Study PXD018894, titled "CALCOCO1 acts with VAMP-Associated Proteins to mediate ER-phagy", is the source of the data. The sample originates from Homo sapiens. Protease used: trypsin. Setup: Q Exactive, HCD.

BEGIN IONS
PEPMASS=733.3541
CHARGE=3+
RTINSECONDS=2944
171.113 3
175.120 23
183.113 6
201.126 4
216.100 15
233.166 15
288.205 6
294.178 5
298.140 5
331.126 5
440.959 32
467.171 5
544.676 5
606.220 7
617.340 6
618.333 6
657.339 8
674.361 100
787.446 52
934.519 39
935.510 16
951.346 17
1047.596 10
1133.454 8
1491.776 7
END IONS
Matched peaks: 171.113 = internal-LG | 175.120 = y1 | 183.113 = internal-LS-18 | 201.126 = internal-LS | 216.100 = b2 | 288.205 = y2 | 331.126 = b3 | 606.220 = b5 | 617.340 = y5 | 657.339 = y6-17 | 674.361 = y6 | 787.446 = y7 | 934.519 = y8 | 951.346 = b8 | 1047.596 = y9 | 1133.454 = b10-18 | 1491.776 = y13
Candidates, best first:
* SQDQM[Oxidation]TEDLSLFLGNNTIR, probability 99%
Modified residues: oxidation on M5; Share of listed intensity explained: 78%; Taxon: Homo sapiens